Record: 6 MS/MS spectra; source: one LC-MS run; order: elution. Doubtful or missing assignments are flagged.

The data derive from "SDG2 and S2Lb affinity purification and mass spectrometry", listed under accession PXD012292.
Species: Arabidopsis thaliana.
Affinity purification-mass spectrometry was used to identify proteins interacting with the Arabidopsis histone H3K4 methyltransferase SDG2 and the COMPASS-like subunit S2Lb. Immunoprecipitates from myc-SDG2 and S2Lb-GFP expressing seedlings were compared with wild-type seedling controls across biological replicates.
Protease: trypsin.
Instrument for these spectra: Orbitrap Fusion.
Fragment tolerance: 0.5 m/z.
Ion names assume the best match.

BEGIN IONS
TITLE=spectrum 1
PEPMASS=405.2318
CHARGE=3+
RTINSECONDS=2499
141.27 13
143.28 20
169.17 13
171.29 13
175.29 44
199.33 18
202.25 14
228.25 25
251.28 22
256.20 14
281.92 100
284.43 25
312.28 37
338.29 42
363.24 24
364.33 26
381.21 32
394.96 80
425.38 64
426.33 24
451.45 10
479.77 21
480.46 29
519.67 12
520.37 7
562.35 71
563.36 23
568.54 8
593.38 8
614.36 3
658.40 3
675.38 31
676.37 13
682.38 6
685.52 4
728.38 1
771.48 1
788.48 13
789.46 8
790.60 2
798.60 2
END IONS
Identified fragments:
y1 +R	175.29
y2 +H	312.28
y3 +I	425.38
y4 +H	562.35
y4²⁺	281.92
y5 +L	675.38
y5²⁺	338.29
y6 +L	788.48
y6²⁺	394.96
y7²⁺ +L	451.45
y8²⁺ +G	479.77
b2 +[+26.0157]-DN	256.20
b9²⁺	520.37
y5-NH3	658.40
a2	228.25
y4+i	563.36
y5+i	676.37
Possible sequences:
  [+26.0157]-DNGLLLHIHR, very likely
Bond coverage: 8 of 9
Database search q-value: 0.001

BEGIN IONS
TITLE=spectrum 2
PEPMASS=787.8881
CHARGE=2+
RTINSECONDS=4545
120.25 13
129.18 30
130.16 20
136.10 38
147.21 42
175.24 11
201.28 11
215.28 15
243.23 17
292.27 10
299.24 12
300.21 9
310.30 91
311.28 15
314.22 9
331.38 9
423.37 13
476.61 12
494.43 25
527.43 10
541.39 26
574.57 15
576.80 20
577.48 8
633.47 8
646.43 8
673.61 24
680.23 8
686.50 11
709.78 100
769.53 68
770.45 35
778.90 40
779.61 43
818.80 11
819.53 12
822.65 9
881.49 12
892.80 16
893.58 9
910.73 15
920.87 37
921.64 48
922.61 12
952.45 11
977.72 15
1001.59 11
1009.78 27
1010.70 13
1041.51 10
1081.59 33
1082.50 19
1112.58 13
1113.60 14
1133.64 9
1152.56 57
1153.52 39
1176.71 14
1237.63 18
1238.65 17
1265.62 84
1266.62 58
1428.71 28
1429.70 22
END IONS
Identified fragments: none made
Possible sequences: not identified

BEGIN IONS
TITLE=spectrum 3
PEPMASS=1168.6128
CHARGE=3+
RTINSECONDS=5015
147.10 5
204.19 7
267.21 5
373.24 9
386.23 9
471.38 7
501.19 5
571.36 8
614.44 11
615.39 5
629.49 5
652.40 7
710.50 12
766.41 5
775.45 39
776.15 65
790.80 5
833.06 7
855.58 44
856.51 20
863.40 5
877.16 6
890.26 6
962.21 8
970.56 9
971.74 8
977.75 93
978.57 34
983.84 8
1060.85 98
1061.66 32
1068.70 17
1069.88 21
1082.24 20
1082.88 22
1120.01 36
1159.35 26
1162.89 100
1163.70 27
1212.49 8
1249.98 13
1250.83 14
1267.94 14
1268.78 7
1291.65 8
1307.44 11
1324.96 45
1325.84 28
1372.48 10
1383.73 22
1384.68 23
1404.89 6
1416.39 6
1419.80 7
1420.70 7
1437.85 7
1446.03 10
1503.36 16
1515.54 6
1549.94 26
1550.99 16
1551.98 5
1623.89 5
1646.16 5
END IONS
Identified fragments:
y1 +K	147.10
y3 +LL	373.24
y5 +GA	501.19
y6 +Q	629.49
y8 +PE	855.58
y9 +D	970.56
y15	1549.94
y15²⁺	775.45
y16²⁺ +D	833.06
y19²⁺ +GPF	983.84
y21²⁺ +PG	1060.85
y23³⁺ +LH	790.80
y24²⁺ +K	1249.98
y25²⁺ +D	1307.44
b4	386.23
b6 +LD	614.44
b8 +FE	890.26
b12	1383.73
b18²⁺	977.75
b20²⁺ +PL	1082.88
b25²⁺	1324.96
b27²⁺ +PE	1437.85
b32³⁺	1120.01
a5	471.38
b6+i	615.39
y8+i	856.51
y15+i	1550.99
Possible sequences:
  ITNGLDFEDKLHPGGPFDPLGLAKDPEQGALLK isolated at M+1, very likely
Bond coverage: 16 of 32

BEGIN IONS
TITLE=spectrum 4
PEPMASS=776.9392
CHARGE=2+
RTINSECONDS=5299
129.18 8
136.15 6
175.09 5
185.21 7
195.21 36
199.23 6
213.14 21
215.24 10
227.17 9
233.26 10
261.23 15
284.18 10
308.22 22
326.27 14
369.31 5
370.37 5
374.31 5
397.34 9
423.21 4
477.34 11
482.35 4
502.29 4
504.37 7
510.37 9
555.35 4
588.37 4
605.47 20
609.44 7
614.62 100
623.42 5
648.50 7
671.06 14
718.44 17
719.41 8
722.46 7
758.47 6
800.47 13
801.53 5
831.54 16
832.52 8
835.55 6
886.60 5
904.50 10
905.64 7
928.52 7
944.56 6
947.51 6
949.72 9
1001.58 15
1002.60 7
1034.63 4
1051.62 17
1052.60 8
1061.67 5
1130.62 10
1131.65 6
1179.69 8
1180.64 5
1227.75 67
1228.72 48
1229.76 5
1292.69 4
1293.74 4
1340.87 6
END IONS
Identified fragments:
y1 +R	175.09
y4 +SQS	477.34
y6 +LQ	718.44
y7 +L	831.54
y8 +L	944.56
y9 +G	1001.58
y10 +E	1130.62
y11 +P	1227.75
y11²⁺	614.62
y12 +L	1340.87
y12²⁺	671.06
b2 +[+26.0157]-VS	213.14
b3 +L	326.27
b4 +P	423.21
b6 +EG	609.44
b7 +L	722.46
b8 +L	835.55
y5-NH3	588.37
b2-H2O	195.21
b3-H2O	308.22
a2	185.21
y5 or y11-H2O²⁺	605.47
y6+i	719.41
y7+i	832.52
y9+i	1002.60
y10+i	1131.65
y11+i	1228.72
Possible sequences:
  [+26.0157]-VSLPEGLLLQSQSR, very likely
Bond coverage: 9 of 13
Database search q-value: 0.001

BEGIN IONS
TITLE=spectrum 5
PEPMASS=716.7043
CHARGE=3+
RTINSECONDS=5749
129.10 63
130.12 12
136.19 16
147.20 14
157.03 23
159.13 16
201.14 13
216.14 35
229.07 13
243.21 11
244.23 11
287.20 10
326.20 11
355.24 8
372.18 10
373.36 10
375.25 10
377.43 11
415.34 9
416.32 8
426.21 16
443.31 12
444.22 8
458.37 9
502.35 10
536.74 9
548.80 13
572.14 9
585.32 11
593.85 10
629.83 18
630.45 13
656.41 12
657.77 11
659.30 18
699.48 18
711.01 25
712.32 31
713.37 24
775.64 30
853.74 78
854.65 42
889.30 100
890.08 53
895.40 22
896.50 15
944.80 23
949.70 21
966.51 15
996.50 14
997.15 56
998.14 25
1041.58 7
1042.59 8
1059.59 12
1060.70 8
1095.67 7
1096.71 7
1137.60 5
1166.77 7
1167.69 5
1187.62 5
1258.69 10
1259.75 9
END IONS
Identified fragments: none made
Possible sequences: unassigned

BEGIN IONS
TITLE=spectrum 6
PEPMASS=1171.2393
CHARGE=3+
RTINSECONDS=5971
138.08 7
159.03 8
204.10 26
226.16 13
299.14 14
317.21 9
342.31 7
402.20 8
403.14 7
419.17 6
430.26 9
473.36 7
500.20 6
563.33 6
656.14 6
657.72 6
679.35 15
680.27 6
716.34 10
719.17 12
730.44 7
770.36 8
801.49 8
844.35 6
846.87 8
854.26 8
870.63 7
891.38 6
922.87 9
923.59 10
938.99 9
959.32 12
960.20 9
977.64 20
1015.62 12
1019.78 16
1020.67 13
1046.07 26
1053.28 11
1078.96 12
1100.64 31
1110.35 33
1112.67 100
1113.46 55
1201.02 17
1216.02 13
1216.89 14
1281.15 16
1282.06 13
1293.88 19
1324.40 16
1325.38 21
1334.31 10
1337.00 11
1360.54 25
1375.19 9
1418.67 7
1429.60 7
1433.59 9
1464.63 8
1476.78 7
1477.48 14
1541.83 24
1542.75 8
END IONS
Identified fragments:
y2²⁺ +KK	138.08
y17²⁺	922.87
y21²⁺	1110.35
y23²⁺ +LV	1216.02
y24³⁺ +E	854.26
y25²⁺ +S	1324.40
y27²⁺ +FA	1433.59
y28²⁺ +S	1476.78
b2 +SA	159.03
b4 +SA	317.21
b5 +I	430.26
b27²⁺	1325.38
y7-H2O	844.35
b4-H2O	299.14
a5	402.20
y32-H2O³⁺ or y32-NH3³⁺	1112.67
Possible sequences:
  SASAIESFASELVESSAGPVEVTELTGPDVM[+15.9949]EKK isolated at M+1, very likely
Bond coverage: 12 of 33
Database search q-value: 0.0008